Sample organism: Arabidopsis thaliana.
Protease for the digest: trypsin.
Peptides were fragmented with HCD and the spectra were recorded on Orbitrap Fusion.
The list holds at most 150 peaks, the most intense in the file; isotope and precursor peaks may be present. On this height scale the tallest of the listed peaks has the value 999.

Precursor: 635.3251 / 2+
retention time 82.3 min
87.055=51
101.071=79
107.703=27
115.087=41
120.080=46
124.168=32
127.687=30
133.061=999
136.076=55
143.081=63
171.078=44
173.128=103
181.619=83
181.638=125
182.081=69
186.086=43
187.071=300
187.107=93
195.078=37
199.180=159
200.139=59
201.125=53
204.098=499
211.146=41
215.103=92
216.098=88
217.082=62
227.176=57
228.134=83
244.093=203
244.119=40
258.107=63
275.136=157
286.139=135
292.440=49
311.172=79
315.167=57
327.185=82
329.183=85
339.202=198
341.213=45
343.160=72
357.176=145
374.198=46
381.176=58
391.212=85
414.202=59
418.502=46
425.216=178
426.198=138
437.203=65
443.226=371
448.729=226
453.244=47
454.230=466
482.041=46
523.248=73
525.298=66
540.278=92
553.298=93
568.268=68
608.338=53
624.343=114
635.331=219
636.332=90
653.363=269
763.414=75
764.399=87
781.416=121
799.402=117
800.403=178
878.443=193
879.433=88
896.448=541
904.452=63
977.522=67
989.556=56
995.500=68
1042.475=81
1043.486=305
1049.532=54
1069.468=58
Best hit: QSLNPLQDVAAN [99%]
Modified residues: none; Formula: C53H88N16O20; Error: -0.3 ppm; Intensity explained: 68%; Backbone bonds with an ion: 10 of 11; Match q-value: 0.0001; Organism: Arabidopsis thaliana; Specificity: one end was not made by the enzyme; Residues whose order the peaks leave open: Q1-S2
Fragment assignments: 87.055 [Imm-N], 101.071 [a1], 115.087 [int. AA-CO], 133.061 [y1], 143.081 [int. AA], 173.128 [int. SL-CO], 186.086 [y2-H2O], 187.071 [y2-NH3], 187.107 [int. DV-CO], 200.139 [int. LN-CO], 201.125 [int. SL], 204.098 [y2], 211.146 [int. PL], 215.103 [int. DV], 216.098 [b2], 228.134 [int. LN], 244.093 [int. QD], 258.107 [y3-NH3], 275.136 [y3], 286.139 [int. DVA], 311.172 [b3-H2O], 315.167 [int. SLN], 329.183 [b3], 339.202 [int. PLQ], 343.160 [int. QDV], 357.176 [y4-NH3], 374.198 [y4], 425.216 [b4-H2O], 426.198 [b4-NH3], 443.226 [b4], 453.244 [int. NPLQ], 454.230 [int. PLQD], 523.248 [b5-NH3], 540.278 [b5], 553.298 [int. PLQDV], 653.363 [b6], 763.414 [b7-H2O], 764.399 [b7-NH3], 781.416 [b7], 878.443 [b8-H2O], 879.433 [b8-NH3], 896.448 [b8], 1049.532 [b10-NH3]